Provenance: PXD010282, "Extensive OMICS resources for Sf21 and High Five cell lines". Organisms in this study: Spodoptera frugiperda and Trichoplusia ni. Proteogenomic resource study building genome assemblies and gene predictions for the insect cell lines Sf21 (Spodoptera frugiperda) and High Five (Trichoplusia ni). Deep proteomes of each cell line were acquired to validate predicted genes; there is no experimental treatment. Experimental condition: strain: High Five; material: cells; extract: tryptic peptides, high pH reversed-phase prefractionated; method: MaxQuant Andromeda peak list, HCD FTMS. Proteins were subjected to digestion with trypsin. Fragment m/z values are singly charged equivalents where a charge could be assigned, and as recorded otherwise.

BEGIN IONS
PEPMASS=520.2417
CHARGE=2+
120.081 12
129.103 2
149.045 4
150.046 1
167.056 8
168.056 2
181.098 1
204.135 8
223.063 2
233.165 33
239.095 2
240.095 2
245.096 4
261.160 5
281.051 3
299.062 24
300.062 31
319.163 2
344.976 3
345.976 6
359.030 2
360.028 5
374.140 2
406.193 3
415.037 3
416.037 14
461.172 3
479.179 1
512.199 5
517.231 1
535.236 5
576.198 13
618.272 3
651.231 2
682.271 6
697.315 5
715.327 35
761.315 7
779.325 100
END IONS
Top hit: FIPM(+15.99)ESN(+0.98)GK 98%
Theoretical neutral mass: 1038.4692 Da
Precursor mass error: -0.3 ppm
Intensity explained: 66%
Bond coverage: 6 of 8
Precursor neutral mass: 1038.469 Da
Stretches of unproven order: F1-I2, G8-K9
What each peak is: Imm-F 120.081; y1-H2O 129.103; y2 204.135; a2 233.165; PM(+15.99) internal 245.096; b2 261.160; y3 319.163; PM(+15.99)E internal 374.140; y4 406.193; PM(+15.99)ES internal 461.172; y5-H2O 517.231; y5 535.236; PM(+15.99)ESN(+0.98) internal 576.198; y6-CH4SO 618.272; y6 682.271; y7-CH4SO 715.327; y7-H2O 761.315; y7 779.325